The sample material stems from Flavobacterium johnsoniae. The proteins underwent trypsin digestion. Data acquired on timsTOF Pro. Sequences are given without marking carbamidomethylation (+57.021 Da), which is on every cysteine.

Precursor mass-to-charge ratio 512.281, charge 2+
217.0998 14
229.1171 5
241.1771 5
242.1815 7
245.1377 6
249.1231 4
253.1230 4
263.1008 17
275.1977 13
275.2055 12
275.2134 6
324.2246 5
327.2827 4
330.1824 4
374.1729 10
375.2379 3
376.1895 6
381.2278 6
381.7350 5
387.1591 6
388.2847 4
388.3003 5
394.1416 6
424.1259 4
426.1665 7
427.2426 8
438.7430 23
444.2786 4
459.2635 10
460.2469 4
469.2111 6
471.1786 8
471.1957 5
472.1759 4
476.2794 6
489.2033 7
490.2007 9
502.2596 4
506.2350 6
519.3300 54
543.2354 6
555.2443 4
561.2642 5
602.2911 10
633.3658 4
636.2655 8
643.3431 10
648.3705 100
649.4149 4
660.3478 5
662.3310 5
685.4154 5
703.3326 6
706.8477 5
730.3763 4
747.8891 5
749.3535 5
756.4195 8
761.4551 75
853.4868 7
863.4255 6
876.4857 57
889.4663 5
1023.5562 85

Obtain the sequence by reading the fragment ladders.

The precursor is at m/z 512.281, its charge is 2+, and its neutral mass is 1022.547 Da.

We read the y series from the C-terminus, starting from water plus a proton (19.018):
y2 275.2055: +256.1877 = possibly K + K
y3 388.2847: +113.0792 = L/I
y4 519.3300: +131.0453 = M
y5 648.3705: +129.0405 = E
y6 761.4551: +113.0846 = L/I
y7 876.4857: +115.0306 = D
Last y -> MH+ (whole peptide): 147.07 = F

From a start of one proton (1.007), the b ions read from the N-terminal end:
b2 263.1008: +262.0935 = a mass that would fit D + F, or M + M
b3 376.1895: +113.0887 = L/I
b5 636.2655: +260.0760 = a mass that would fit E + M
b6 749.3535: +113.0880 = L/I
Subtract the last b ion from the whole peptide (MH+, less water): 256.19 = possibly K + K

Partial sequence: FDLEML[256.1877]. Read L as L or I.

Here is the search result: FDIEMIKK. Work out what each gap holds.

- KK: calculated 256.190, observed 256.1877
Total: 1022.547 Da calculated, 1022.547 Da from the precursor.

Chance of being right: 0.99
Peak annotations:
* 275.2055 = y2
* 388.2847 = y3
* 519.3300 = y4
* 648.3705 = y5
* 761.4551 = y6
* 381.2278 = y6++
* 876.4857 = y7
* 438.7430 = y7++
* 263.1008 = b2
* 376.1895 = b3
* 636.2655 = b5
* 749.3535 = b6
* 229.1171 = int DI
* 374.1729 = int IEM